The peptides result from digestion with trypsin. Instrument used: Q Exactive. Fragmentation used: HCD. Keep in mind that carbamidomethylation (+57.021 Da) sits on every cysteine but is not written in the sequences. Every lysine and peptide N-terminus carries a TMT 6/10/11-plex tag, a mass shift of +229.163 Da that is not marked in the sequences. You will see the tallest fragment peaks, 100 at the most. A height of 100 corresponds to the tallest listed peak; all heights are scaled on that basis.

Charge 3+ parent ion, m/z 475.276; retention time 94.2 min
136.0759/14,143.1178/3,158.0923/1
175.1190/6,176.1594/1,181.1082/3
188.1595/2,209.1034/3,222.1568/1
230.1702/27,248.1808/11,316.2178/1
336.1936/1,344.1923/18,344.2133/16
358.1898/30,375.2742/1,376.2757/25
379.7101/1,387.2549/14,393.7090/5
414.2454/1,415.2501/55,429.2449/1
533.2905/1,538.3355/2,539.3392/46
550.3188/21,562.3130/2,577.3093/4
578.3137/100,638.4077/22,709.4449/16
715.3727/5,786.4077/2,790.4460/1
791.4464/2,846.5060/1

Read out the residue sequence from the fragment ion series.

In neutral form, the 3+ precursor at m/z 475.276 has a mass of 1422.806 Da.

y ladder as read from the C-terminus, with water plus a proton (19.018) as the base:
y1 376.2757: +357.2579 = K(+229.16)
y2 539.3392: +163.0635 = Y
y3 638.4077: +99.0685 = V
y4 709.4449: +71.0372 = A
y5 846.5060: +137.0611 = H
Delta mass, final y ion to intact peptide (MH+): 577.31 = a gap (residues unknown)

Reading from the N-terminal end, the b series starts at a proton (1.007):
b1 344.2133: +343.2060 = N with the terminal +229.16
b2 415.2501: +71.0368 = A
b3 578.3137: +163.0636 = Y
b4 715.3727: +137.0590 = H
b5 786.4077: +71.0350 = A
Mass difference, last b ion to MH+ minus H2O: 619.40 = a gap (residues unknown)

The matching peptide is NAYHAVYK; 1422.803 Da is its calculated mass.

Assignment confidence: 0.99
Fragment annotation: 376.2757 [y1], 539.3392 [y2], 638.4077 [y3], 709.4449 [y4], 846.5060 [y5], 344.2133 [b1], 415.2501 [b2], 578.3137 [b3], 715.3727 [b4], 358.1898 [b4²⁺], 786.4077 [b5], 393.7090 [b5²⁺], 316.2178 [a1], 387.2549 [a2], 550.3188 [a3], 181.1082 [internal HA-CO], 209.1034 [internal HA], 136.0759 [Y immonium], 230.1702 [tag ion]